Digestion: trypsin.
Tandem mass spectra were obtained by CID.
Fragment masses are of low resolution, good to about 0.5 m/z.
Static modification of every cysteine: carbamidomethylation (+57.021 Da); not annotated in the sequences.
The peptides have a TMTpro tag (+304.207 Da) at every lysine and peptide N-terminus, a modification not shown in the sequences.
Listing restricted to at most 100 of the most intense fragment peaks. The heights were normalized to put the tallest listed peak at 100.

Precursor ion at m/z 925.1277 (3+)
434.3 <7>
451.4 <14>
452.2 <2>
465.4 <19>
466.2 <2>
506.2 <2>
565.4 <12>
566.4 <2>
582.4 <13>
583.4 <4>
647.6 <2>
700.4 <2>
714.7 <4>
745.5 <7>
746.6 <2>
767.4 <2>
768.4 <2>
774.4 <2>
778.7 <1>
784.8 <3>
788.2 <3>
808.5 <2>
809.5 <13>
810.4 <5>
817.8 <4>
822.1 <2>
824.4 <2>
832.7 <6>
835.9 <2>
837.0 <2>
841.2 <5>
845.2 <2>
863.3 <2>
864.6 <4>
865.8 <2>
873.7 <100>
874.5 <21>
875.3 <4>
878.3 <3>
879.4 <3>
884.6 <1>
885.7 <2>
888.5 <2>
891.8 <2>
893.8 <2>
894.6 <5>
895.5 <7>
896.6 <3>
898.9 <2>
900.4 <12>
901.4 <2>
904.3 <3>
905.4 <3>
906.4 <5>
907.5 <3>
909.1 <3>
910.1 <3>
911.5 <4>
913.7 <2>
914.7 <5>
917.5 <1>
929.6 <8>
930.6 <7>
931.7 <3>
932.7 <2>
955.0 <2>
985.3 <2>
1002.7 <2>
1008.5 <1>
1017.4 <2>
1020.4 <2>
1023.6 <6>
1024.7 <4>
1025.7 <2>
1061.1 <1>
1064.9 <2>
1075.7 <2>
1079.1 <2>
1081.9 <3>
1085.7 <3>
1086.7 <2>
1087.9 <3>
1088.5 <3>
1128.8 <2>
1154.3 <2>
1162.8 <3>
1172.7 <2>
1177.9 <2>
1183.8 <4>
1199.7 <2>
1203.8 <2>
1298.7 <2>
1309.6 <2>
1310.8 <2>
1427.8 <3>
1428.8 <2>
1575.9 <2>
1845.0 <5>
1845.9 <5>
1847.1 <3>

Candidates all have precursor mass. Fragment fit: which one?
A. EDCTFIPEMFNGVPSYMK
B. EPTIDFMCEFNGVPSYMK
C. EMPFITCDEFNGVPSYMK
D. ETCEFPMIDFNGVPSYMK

C, EMPFITCDEFNGVPSYMK. b and y ions matched to peaks: 13 for A, 12 for B, 16 for C and 13 for D.

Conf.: secure, 99%
Peaks accounted for: 451.4 y1, 582.4 y2, 745.5 y3, 832.7 y4, 929.6 y5, 465.4 y5(2+), 1085.7 y7, 434.3 b1, 565.4 b2, 809.5 b4, 1023.6 b6, 1427.8 b9, 873.7 b12(2+), 1845.0 b13, 911.5 y5-18, 894.6 a5, 452.2 y1+i, 566.4 b2+i, 583.4 y2+i, 746.6 y3+i, 810.4 b4+i, 1024.7 b6+i, 1086.7 y7+i, 1428.8 b9+i, 1845.9 b13+i